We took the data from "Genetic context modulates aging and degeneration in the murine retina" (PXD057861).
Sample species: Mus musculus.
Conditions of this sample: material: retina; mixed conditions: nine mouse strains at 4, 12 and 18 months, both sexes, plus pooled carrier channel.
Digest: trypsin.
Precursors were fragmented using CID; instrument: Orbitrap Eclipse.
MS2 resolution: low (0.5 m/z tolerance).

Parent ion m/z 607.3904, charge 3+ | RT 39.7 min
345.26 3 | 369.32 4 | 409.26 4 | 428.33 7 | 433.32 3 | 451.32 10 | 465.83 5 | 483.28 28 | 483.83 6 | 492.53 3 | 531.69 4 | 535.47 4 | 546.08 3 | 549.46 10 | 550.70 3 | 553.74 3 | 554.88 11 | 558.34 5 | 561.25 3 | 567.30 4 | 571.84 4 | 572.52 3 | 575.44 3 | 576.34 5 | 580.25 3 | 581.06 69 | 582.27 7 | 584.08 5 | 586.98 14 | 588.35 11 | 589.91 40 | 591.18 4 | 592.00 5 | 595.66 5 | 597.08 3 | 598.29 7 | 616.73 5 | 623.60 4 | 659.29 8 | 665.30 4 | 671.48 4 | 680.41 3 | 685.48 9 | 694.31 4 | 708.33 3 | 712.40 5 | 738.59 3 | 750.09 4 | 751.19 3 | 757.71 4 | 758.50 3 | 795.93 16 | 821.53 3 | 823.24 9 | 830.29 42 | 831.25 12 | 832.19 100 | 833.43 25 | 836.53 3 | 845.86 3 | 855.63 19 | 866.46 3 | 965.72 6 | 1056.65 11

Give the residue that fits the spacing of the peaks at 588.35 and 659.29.
Observed 70.94, residue mass 71.04, matched to alanine (A).

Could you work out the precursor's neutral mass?
Result 1819.149 Da; calc: (m/z − 1.00728) × 3.

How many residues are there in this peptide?
It contains 8 residues.

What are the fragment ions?
b5^2+: 581.06
b3^2+: 483.28
y5: 855.63
y2: 588.35
y1: 451.32
b7^2+: 685.48
y3: 659.29
y5^2+: 428.33
b3: 965.72
b2: 836.53

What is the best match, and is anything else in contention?
(tmtpro)-K(tmtpro)VEPVAHK(tmtpro) - 99%

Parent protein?
Band 4.1-like protein 2 (Epb41l2, O70318), residues 708 to 715.

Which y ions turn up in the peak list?
y1, y2, y3 and y5.